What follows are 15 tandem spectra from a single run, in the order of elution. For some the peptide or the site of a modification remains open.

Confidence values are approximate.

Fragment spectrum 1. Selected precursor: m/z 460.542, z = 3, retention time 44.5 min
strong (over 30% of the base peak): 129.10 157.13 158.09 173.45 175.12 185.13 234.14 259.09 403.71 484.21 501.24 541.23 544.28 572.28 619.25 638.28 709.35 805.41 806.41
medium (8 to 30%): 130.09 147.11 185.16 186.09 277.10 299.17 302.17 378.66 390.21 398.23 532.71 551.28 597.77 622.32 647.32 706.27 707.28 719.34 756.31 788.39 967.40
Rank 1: NALNPNHPC[+58.0055]ERG
Est. probability: 85%
Could also be: none of these - 15%
Ions assigned: 158.09: a(2); 186.09: b(2); 299.17: b(3); 378.66: y(6)(2+); 484.21: y(8)(2+); 532.71: y(9)-NH3(2+); 541.23: y(9)(2+); 597.77: y(10)(2+); 619.25: y(5); 756.31: y(6); 967.40: y(8)

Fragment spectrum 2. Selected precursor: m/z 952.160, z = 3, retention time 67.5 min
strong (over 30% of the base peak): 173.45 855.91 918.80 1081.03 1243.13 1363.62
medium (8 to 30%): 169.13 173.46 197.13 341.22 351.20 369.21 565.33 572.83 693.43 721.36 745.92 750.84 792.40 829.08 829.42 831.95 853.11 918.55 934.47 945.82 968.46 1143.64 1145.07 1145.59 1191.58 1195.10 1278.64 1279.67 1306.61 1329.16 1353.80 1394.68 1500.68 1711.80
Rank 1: VPTAPVKPQPQPLHGDQEAAATANPYR as its M+1 isotope
Est. probability: 99%
Could also be: none found
Explained intensity: 71% | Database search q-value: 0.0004 | Residues the ladder does not order: P5-V6, P8-Q9, P10-Q11, P12-L13, Q17-E18, T22-R27
Ions assigned: 169.13: a(2); 197.13: b(2); 341.22: a(4); 351.20: b(4)-H2O; 369.21: b(4); 565.33: b(6); 693.43: b(7); 721.36: y(6); 745.92: b(14)(2+); 750.84: y(14)(2+); 792.40: y(7); 831.95: b(16)(2+); 855.91: y(16)(2+); 918.55: b(9); 918.80: y(26)(3+); 934.47: y(9); 945.82: p-H2O(3+); 968.46: y(18)(2+); 1081.03: y(20)(2+); 1143.64: b(11); 1145.07: y(21)(2+); 1191.58: y(11); 1243.13: y(23)(2+); 1278.64: y(24)(2+); 1306.61: y(12); 1329.16: y(25)(2+); 1353.80: b(13); 1363.62: y(13); 1500.68: y(14)

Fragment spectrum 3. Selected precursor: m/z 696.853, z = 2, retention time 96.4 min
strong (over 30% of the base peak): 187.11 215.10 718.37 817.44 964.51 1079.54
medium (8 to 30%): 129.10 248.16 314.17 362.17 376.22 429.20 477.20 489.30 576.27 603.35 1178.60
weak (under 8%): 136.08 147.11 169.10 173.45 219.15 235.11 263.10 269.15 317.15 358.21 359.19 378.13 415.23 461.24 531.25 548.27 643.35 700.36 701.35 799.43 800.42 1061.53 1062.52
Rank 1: DVVDFVN(deam)NIQTK
Est. probability: 95%
Could also be: none found
Explained intensity: 93% | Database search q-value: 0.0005 | Residues the ladder does not order: D1-V2
Ions assigned: 129.10: y(1)-H2O; 147.11: y(1); 187.11: a(2); 215.10: b(2); 235.11: internal-DF-CO; 248.16: y(2); 263.10: internal-DF; 314.17: b(3); 358.21: y(3)-H2O; 359.19: y(3)-NH3; 362.17: internal-VDF; 376.22: y(3); 429.20: b(4); 461.24: internal-VVDF; 477.20: internal-DFVN(deam); 489.30: y(4); 548.27: a(5); 576.27: b(5); 603.35: y(5); 700.36: y(6)-H2O; 701.35: y(6)-NH3; 718.37: y(6); 799.43: y(7)-H2O; 800.42: y(7)-NH3; 817.44: y(7); 964.51: y(8); 1061.53: y(9)-H2O; 1062.52: y(9)-NH3; 1079.54: y(9); 1178.60: y(10)

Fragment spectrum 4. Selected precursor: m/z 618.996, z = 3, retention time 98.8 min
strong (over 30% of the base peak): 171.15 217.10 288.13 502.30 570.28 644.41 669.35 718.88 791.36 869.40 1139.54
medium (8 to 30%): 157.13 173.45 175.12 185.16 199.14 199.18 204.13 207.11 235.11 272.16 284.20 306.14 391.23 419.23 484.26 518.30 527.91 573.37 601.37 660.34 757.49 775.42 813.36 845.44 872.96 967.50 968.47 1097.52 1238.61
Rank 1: FSALVVVGDGN(deam)GHVGAGLGK
Est. probability: 95%
Could also be: none found
Explained intensity: 71% | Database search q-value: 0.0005 | Residues the ladder does not order: F1-S2, G8-D9, G10-H13, G15-L18, G19-K20
Ions assigned: 171.15: internal-VV-CO; 199.14: internal-VV; 204.13: y(2); 207.11: a(2); 217.10: b(2)-H2O; 235.11: b(2); 272.16: internal-SAL; 284.20: internal-ALV; 288.13: b(3)-H2O; 306.14: b(3); 391.23: a(4); 419.23: b(4); 484.26: y(11)(2+); 502.30: y(6); 518.30: b(5); 570.28: y(13)(2+); 601.37: y(7); 660.34: y(15)-H2O(2+); 669.35: y(15)(2+); 718.88: y(16)(2+); 775.42: y(17)(2+); 845.44: y(19)-H2O(2+); 967.50: y(11); 1139.54: y(13); 1238.61: y(14)

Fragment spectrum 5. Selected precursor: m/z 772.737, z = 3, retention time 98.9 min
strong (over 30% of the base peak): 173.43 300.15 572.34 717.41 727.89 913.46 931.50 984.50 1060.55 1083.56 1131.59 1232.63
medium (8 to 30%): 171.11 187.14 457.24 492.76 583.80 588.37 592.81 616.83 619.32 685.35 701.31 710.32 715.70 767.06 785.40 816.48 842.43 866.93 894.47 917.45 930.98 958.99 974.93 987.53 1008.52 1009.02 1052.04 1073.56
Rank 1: GIEVEKADAAVTAEDVEAELKK as its M+1 isotope
Est. probability: 99%
Could also be: none found
Explained intensity: 68% | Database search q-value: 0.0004 | Residues the ladder does not order: G1-I2, K6-D8, A18-K22
Ions assigned: 171.11: b(2); 300.15: b(3); 457.24: b(9)(2+); 492.76: b(10)(2+); 583.80: b(12)-H2O(2+); 588.37: y(5); 592.81: b(12)(2+); 616.83: y(11)(2+); 619.32: b(13)-H2O(2+); 715.70: y(20)(3+); 717.41: y(6); 816.48: y(7); 842.43: b(8); 894.47: y(17)(2+); 913.46: b(9); 931.50: y(8); 958.99: y(18)(2+); 984.50: b(10); 1008.52: y(19)(2+); 1009.02: y(19)(2+) 13C; 1060.55: y(9); 1083.56: b(11); 1131.59: y(10); 1232.63: y(11)

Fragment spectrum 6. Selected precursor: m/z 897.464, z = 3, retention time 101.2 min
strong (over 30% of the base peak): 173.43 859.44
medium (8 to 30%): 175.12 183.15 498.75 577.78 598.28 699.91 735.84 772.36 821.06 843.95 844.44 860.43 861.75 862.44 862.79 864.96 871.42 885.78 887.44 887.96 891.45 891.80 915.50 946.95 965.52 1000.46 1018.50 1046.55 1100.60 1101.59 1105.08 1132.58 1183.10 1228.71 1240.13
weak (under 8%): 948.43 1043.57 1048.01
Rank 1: LPNTGDYVTTNDGLKGEVQSVNVLR as its M+1 isotope
Est. probability: 90%
Could also be: none found
Explained intensity: 40% | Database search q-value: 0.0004 | Residues the ladder does not order: G5-D6, Y7-V8, T10-D12, G13-L14, E17-L24
Ions assigned: 175.12: y(1); 183.15: a(2); 598.28: b(6); 699.91: y(13)(2+); 859.44: y(24)(3+); 860.43: b(8); 864.96: y(16)(2+); 891.45: p-NH3(3+); 915.50: y(17)(2+); 1043.57: y(9); 1046.55: y(19)(2+); 1100.60: y(10); 1132.58: y(21)(2+); 1183.10: y(22)(2+); 1228.71: y(11); 1240.13: y(23)(2+)

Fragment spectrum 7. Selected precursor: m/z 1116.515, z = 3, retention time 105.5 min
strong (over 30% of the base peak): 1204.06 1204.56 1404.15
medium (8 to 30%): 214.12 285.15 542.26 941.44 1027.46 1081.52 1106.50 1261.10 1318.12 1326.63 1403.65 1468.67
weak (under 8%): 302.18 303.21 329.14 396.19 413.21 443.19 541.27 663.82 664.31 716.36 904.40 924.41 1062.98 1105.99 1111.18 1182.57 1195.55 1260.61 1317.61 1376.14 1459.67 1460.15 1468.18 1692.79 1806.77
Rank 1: VNAQEGN(deam)NLPVSAFVDYSDGSTPSGSSAYEKR
Est. probability: 55%
Could also be: VNAQEGNN(deam)LPVSAFVDYSDGSTPSGSSAYEKR - 30%; none of these - 15%
The fragments leave the site open.
Ions assigned, assuming the first: 214.12: b(2); 285.15: b(3); 303.21: y(2); 329.14: internal-AQE; 396.19: b(4)-NH3; 413.21: b(4); 443.19: internal-NAQE; 541.27: y(10)(2+); 542.26: b(5); 663.82: y(13)(2+); 924.41: b(9)-NH3; 941.44: b(9); 1081.52: y(10); 1105.99: y(21)(2+); 1106.50: y(21)(2+) 13C; 1182.57: y(11); 1195.55: y(23)-NH3(2+); 1204.06: y(23)(2+); 1204.56: y(23)(2+) 13C; 1260.61: y(24)(2+); 1261.10: y(24)(2+) 13C; 1317.61: y(25)(2+); 1326.63: y(13); 1403.65: y(27)(2+); 1404.15: y(27)(2+) 13C; 1459.67: y(28)-NH3(2+); 1468.18: y(28)(2+); 1806.77: y(17)

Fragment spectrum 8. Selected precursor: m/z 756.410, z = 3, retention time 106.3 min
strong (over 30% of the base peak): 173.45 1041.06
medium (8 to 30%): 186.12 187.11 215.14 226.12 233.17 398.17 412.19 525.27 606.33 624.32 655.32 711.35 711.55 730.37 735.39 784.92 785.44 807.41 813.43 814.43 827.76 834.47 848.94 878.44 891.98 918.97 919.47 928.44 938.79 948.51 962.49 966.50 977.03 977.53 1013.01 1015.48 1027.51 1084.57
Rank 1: unassigned

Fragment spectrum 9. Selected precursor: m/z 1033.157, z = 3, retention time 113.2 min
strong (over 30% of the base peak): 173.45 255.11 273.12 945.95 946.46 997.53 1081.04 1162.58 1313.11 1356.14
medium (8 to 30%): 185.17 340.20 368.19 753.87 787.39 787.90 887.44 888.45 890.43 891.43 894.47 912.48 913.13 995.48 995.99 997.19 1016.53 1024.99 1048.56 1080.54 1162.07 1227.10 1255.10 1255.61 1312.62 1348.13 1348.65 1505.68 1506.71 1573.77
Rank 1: GNTISN[+0.9840]GEYGLVSTEPC[+58.0055]WIKSNQIEAAR as its M+1 isotope
Est. probability: 90%
Could also be: none found
Ions assigned: 255.11: b(3)-H2O; 273.12: b(3); 368.19: b(4)-H2O; 787.39: y(13)(2+); 787.90: y(13)(2+) 13C; 888.45: y(8); 945.95: y(16)(2+); 946.46: y(16)(2+) 13C; 995.48: y(17)(2+); 1080.54: y(19)(2+); 1081.04: y(19)(2+) 13C; 1162.07: y(20)(2+); 1162.58: y(20)(2+) 13C; 1255.10: y(22)(2+); 1255.61: y(22)(2+) 13C; 1312.62: y(23)(2+); 1313.11: y(23)(2+) 13C; 1356.14: y(24)(2+); 1505.68: b(15)-H2O; 1573.77: y(13)

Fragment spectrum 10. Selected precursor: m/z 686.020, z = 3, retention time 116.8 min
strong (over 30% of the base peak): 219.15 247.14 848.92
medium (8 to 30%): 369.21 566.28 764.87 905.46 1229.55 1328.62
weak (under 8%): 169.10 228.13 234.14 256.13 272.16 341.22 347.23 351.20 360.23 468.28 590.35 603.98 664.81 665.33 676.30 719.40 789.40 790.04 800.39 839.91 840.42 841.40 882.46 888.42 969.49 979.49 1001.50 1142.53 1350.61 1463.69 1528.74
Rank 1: no confident match

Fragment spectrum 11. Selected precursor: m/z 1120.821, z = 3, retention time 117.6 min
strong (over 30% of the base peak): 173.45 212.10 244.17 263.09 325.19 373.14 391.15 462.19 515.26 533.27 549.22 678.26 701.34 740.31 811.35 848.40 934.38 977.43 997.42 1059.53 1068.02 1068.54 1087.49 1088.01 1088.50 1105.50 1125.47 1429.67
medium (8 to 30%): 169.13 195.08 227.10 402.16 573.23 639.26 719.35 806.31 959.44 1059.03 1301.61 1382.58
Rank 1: TAGGFVWEEQPVQPEGPEETAGEQQESAQDE as its M+1 isotope
Est. probability: 90%
Could also be: none found
Explained intensity: 64% | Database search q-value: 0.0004 | Residues the ladder does not order: T1-V6, P11-V12, P14-E23, D30-E31
Ions assigned: 212.10: b(3)-H2O; 227.10: internal-PE; 263.09: y(2); 325.19: internal-QPV; 373.14: y(3)-H2O; 391.15: y(3); 402.16: internal-SAQD; 462.19: y(4); 515.26: b(6)-H2O; 533.27: b(6); 549.22: y(5); 573.23: internal-WEEQ; 678.26: y(6); 701.34: b(7)-H2O; 719.35: b(7); 806.31: y(7); 848.40: b(8); 934.38: y(8); 977.43: b(9); 1087.49: b(10)-H2O; 1088.50: b(10)-H2O 13C; 1105.50: b(10); 1301.61: b(12); 1429.67: b(13)

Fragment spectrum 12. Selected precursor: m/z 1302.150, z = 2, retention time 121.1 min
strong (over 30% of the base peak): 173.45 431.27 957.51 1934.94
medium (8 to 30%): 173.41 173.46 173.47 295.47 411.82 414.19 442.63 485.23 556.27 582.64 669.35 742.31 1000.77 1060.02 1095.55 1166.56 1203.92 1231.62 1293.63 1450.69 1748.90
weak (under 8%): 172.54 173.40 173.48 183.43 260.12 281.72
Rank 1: AAEAAAAIGEGLQAFC[+58.0055]IPGSVADQRK as its M+1 isotope
Est. probability: 75%
Could also be: AAEAAAAIGEGLQ[+0.9840]AFC[+58.0055]IPGSVADQRK - 15%
The extra dalton could be deamidation or an isotope peak.
Ions assigned, assuming the first: 414.19: b(5); 431.27: y(3); 485.23: b(6); 556.27: b(7); 669.35: b(8); 957.51: y(9); 1231.62: y(11)

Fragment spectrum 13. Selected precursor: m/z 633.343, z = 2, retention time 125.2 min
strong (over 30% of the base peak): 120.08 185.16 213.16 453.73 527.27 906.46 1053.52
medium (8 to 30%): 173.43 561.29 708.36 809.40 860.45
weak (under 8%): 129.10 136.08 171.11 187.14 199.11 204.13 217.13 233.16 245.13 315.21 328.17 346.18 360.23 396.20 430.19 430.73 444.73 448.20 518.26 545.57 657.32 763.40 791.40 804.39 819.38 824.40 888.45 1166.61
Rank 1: VLFPTFLS(fo)EGK
Est. probability: 90%
Could also be: none found
Explained intensity: 88% | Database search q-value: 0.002 | Residues the ladder does not order: S8-E9, G10-K11
Ions assigned: 120.08: F immonium; 129.10: y(1)-H2O; 171.11: internal-PT-CO; 185.16: a(2); 199.11: internal-PT; 204.13: y(2); 213.16: b(2); 217.13: internal-FP-CO; 245.13: internal-FP; 328.17: internal-FPT-H2O; 346.18: internal-FPT; 360.23: b(3); 396.20: y(7)-H2O(2+); 430.19: y(4)-H2O; 444.73: y(8)-H2O(2+); 448.20: y(4); 453.73: y(8)(2+); 518.26: y(9)-H2O(2+); 527.27: y(9)(2+); 561.29: y(5); 708.36: y(6); 791.40: y(7)-H2O; 809.40: y(7); 888.45: y(8)-H2O; 906.46: y(8); 1053.52: y(9); 1166.61: y(10)

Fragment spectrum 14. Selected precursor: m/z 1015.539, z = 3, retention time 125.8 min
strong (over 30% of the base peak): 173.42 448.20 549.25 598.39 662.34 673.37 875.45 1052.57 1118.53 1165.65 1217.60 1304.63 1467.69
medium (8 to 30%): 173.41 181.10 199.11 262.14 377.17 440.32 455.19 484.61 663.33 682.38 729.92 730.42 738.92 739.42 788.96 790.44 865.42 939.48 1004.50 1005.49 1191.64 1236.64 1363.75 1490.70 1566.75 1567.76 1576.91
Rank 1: KVVISAPAGNDLPTIVYSVNENVLTADDK as its M+2 isotope
Est. probability: 99%
Could also be: none found
Explained intensity: 77% | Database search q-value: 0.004 | Residues the ladder does not order: K1-I4, S5-A6, P7-D11, P13-T14, N22-V23, D28-K29
Ions assigned: 181.10: internal-PT-H2O; 199.11: internal-PT; 262.14: y(2); 377.17: y(3); 440.32: b(4); 448.20: y(4); 455.19: internal-PAGND; 549.25: y(5); 598.39: b(6); 662.34: y(6); 673.37: b(14)-H2O(2+); 682.38: b(14)(2+); 729.92: b(15)-H2O(2+); 730.42: b(15)-NH3(2+); 738.92: b(15)(2+); 739.42: b(15)(2+) 13C; 875.45: y(8); 939.48: y(17)(2+); 1004.50: y(9); 1052.57: b(11); 1118.53: y(10); 1165.65: b(12); 1217.60: y(11); 1304.63: y(12); 1363.75: b(14); 1467.69: y(13); 1566.75: y(14); 1567.76: y(14) 13C

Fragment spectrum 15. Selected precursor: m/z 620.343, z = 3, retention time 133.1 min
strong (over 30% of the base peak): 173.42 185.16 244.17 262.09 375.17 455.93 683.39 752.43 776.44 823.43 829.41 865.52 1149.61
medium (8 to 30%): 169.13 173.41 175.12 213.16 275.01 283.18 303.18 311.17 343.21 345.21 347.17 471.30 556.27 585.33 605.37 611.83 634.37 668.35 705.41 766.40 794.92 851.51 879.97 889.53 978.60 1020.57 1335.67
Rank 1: VLGGPVWEMLAAYKPAR as its M+1 isotope
Est. probability: 99%
Could also be: none found
Explained intensity: 43% | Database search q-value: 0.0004 | Residues the ladder does not order: P5-V6, P15-A16
Ions assigned: 175.12: y(1); 185.16: a(2); 213.16: b(2); 311.17: internal-GGPV; 343.21: y(3); 471.30: y(4); 634.37: y(5); 668.35: y(11)(2+); 705.41: y(6); 766.40: y(13)(2+); 776.44: y(7); 794.92: y(14)(2+); 823.43: y(15)(2+); 879.97: y(16)(2+); 889.53: y(8); 1020.57: y(9); 1149.61: y(10); 1335.67: y(11)

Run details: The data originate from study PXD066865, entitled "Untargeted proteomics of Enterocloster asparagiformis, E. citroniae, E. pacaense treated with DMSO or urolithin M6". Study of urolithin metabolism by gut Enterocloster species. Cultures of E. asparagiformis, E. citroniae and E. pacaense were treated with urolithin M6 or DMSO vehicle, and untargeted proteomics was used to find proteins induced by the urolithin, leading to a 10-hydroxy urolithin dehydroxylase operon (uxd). Conditions of this sample: material: cell lysate; treatment: vehicle (DMSO); time: 4 h. For digestion, trypsin was used. The instrument used was Orbitrap Fusion.